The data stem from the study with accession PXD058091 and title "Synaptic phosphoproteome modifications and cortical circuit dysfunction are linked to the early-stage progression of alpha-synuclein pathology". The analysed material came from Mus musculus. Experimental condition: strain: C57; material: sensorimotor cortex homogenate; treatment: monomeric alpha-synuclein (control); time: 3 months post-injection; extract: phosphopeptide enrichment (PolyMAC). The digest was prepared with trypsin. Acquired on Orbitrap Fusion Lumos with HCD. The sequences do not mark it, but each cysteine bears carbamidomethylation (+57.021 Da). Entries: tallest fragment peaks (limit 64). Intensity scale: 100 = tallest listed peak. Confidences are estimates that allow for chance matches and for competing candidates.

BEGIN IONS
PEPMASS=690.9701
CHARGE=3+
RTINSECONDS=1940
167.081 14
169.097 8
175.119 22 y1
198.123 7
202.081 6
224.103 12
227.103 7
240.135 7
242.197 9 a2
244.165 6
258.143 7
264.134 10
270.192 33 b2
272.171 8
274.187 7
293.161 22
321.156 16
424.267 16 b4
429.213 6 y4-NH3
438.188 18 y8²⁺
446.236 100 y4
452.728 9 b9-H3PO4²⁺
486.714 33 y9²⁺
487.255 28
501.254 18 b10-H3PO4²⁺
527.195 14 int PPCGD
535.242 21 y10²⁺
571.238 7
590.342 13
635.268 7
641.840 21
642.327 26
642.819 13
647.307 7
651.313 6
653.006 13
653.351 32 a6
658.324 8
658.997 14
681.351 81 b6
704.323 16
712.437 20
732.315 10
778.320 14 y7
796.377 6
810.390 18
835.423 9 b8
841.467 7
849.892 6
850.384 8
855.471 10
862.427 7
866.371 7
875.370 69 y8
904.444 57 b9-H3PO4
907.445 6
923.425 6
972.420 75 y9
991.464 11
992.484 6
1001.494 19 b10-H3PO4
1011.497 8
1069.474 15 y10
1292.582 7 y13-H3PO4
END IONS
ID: RLPGPCPGS(ph)PPPCGDPSSR
Match probability: 0.99
Also possible: none in contention
Modified residues: phosphorylation on S9; Mass error: +3.5 ppm; Intensity explained: 60%; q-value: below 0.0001; Neutral mass: 2069.888 Da